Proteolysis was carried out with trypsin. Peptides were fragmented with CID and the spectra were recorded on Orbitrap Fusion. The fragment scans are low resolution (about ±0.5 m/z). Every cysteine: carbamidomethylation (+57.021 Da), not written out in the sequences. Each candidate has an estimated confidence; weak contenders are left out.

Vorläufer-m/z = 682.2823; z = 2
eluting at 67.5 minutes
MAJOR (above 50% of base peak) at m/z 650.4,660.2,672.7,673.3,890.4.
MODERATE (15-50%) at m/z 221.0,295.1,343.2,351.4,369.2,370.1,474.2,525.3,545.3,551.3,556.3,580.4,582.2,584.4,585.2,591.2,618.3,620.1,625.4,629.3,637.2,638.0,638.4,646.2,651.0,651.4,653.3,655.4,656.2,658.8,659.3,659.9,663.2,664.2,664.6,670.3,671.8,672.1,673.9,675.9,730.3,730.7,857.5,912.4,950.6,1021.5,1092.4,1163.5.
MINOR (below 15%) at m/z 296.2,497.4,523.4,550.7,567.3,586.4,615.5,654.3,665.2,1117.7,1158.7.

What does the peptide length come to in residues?
The peptide is 12 residues long.

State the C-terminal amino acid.
K = lysine.

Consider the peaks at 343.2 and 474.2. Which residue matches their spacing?
The observed gap, 131.0, agrees with the residue mass of methionine (M), 131.0.

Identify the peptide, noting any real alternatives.
1. AEAAMCDYTGFK: 0.99

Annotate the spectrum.
343.2 (b4); 351.4 (y3); 474.2 (b5); 615.5 (y5); 673.3 (prec-H2O^2); 730.3 (y6); 890.4 (y7); 912.4 (b8); 1021.5 (y8); 1092.4 (y9); 1163.5 (y10)

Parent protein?
Uncharacterized protein (AB1Y20_004063, A0AB34J733), residues 293 to 304.

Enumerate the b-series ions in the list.
b4, b5 and b8.

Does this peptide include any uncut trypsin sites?
Zero.